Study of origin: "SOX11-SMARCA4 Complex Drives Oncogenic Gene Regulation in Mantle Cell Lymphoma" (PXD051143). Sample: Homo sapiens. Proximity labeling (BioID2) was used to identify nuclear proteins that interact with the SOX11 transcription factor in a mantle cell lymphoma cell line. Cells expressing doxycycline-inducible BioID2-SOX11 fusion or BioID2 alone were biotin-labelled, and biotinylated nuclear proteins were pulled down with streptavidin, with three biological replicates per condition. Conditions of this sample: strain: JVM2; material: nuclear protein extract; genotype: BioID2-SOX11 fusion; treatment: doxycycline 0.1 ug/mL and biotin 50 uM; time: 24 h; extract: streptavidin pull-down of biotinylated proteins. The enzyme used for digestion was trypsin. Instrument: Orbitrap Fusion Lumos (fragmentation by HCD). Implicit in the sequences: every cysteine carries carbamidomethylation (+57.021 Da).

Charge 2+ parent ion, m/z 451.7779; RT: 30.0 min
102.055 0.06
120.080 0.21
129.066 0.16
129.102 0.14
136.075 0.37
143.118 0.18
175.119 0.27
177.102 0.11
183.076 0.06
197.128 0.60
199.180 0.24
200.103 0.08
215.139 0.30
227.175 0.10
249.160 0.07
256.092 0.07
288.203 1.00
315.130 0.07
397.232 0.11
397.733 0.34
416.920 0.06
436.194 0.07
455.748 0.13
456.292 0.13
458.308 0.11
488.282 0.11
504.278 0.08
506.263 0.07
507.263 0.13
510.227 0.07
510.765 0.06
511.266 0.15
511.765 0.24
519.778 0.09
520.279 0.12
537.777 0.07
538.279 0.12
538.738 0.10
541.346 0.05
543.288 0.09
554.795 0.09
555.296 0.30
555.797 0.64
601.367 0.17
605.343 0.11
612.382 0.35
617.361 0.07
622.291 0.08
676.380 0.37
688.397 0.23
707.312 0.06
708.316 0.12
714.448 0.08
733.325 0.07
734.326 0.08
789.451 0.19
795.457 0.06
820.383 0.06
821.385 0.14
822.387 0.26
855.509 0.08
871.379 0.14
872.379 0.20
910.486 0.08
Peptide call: LLAM[+15.9949]AVIR - almost certain, 99%
Mods: oxidation on M4 | Molecular formula: C40H75N11O10S | Monoisotopic mass: 901.5419 Da | Error: -0.7 ppm | Matched intensity: 25% | Protein's organism: Homo sapiens | Observed mass: 901.541 Da
Fragment ions: 175.119 y1, 288.203 y2, 458.308 y4, 605.343 y5, 676.380 y6, 227.175 b2, 541.346 y5-CH4SO, 612.382 y6-CH4SO, 199.180 a2